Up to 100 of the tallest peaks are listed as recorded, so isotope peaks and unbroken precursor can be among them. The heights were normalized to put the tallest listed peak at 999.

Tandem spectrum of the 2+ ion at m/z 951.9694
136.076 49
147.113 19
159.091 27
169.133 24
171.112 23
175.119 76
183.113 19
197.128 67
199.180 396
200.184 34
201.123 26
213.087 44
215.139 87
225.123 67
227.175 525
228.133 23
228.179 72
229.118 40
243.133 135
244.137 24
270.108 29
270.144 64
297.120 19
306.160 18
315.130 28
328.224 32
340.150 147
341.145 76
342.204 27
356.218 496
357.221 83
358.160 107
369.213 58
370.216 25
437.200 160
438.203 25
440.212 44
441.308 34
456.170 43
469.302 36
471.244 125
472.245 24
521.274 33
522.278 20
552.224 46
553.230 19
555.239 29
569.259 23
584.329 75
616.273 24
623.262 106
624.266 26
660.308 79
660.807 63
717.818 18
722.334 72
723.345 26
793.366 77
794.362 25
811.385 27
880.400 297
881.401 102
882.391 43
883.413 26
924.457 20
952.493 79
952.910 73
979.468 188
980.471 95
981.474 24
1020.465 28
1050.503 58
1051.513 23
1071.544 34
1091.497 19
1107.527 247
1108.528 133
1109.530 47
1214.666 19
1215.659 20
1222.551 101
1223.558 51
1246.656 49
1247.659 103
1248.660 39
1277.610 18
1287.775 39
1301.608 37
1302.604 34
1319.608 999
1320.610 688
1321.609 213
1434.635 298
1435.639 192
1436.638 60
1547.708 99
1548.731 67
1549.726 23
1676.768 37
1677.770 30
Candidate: LLEIDPN[+0.9840]GAVSAVADMMR
Estimated confidence: 0.99
Elemental formula: C80H135N21O28S2; Calculated monoisotopic mass: 1901.9227 Da; Share of listed intensity explained: 85%; Bond coverage: 16 of 17; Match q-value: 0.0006; Order not shown by the fragments: none
Annotated peaks:
- 171.112: internal-AV
- 175.119: y1+
- 199.180: a2+
- 200.184: a2+ 13C
- 201.123: internal-ID-CO
- 213.087: internal-DP
- 215.139: internal-LE-CO
- 225.123: internal-LE-H2O
- 227.175: b2+
- 228.133: internal-GAV
- 228.179: b2+ 13C
- 229.118: internal-ID
- 243.133: internal-LE
- 244.137: internal-LE 13C
- 270.108: internal-PN[+0.9840]G
- 306.160: y2+
- 328.224: a3+
- 340.150: internal-EID-H2O
- 341.145: internal-PN[+0.9840]GA
- 356.218: b3+
- 357.221: b3+ 13C
- 358.160: internal-EID
- 437.200: y3+
- 438.203: y3+ 13C
- 440.212: internal-PN[+0.9840]GAV
- 441.308: a4+
- 469.302: b4+
- 471.244: internal-LEID
- 472.245: internal-LEID 13C
- 552.224: y4+
- 553.230: y4+ 13C
- 584.329: b5+
- 623.262: y5+
- 624.266: y5+ 13C
- 660.308: y13++
- 660.807: y13++ 13C
- 717.818: y14++
- 722.334: y6+
- 793.366: y7+
- 794.362: y7+ 13C
- 880.400: y8+
- 881.401: y8+ 13C
- 924.457: b9+
- 979.468: y9+
- 980.471: y9+ 13C
- 981.474: y9+ 13C2
- 1050.503: y10+
- 1051.513: y10+ 13C
- 1107.527: y11+
- 1108.528: y11+ 13C
- 1109.530: y11+ 13C2
- 1222.551: y12+
- 1223.558: y12+ 13C
- 1301.608: y13-H2O+
- 1302.604: y13-H2O+ 13C
- 1319.608: y13+
- 1320.610: y13+ 13C
- 1321.609: y13+ 13C2
- 1434.635: y14+
- 1435.639: y14+ 13C
- 1436.638: y14+ 13C2
- 1547.708: y15+
- 1676.768: y16+
- 1677.770: y16+ 13C

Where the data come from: The biological material was derived from Arabidopsis thaliana. The study asks which proteins are near the Arabidopsis FRIENDLY (FMT) protein during translation, using TurboID proximity labelling. Seedlings expressing Turbo-FMT or the Turbo-YFP control were labelled with biotin, with or without prior cycloheximide to block translation. Biotinylated proteins were purified and identified by LC-MS/MS. Enzyme used for proteolysis: trypsin. Recorded on Q Exactive Plus.